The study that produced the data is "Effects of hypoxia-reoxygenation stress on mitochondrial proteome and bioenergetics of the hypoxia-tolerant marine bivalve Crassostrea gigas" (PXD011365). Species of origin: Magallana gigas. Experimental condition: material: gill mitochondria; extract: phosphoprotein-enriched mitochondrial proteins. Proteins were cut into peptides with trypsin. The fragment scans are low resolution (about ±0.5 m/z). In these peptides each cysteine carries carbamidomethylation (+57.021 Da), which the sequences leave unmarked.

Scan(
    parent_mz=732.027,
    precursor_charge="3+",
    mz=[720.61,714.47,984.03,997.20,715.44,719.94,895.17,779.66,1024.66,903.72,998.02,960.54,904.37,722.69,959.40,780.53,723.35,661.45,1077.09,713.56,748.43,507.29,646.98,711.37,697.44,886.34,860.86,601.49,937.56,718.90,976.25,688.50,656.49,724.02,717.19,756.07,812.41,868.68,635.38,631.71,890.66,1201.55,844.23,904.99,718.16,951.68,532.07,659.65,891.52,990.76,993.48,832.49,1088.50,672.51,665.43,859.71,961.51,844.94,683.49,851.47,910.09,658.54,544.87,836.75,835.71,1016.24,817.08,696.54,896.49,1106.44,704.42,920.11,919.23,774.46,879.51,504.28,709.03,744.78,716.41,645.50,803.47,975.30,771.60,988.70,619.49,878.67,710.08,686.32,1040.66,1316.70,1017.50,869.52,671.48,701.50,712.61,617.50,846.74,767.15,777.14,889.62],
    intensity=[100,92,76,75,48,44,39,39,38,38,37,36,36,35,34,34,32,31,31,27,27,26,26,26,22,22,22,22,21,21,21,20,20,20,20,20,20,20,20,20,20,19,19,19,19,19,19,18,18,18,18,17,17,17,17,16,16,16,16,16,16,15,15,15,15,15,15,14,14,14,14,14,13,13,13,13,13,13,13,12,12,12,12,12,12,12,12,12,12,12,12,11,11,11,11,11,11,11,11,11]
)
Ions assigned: 895.17 b17++; 1024.66 b19++; 960.54 b18++; 748.43 y6+; 507.29 y4+; 886.34 b9+; 601.49 b12++; 976.25 y17++; 724.02 b14++; 868.68 y15++; 635.38 y5+; 1201.55 b12+; 993.48 y8+; 1088.50 b11+; 658.54 b13++; 544.87 b11++; 1106.44 y9+; 704.42 y12++; 919.23 y16++; 879.51 y7+; 686.32 b7+; 1017.50 b10+
Best match: AGDNTLNTVMALNMLQTMQK
Posterior probability: 0.90
PTMs: none; Calculated mass: 2193.0592 Da; Intensity explained: 20%; Bond coverage: 16 of 19; Measured neutral mass: 2193.059 Da; Residues the ladder does not order: A1-D3, L6-N7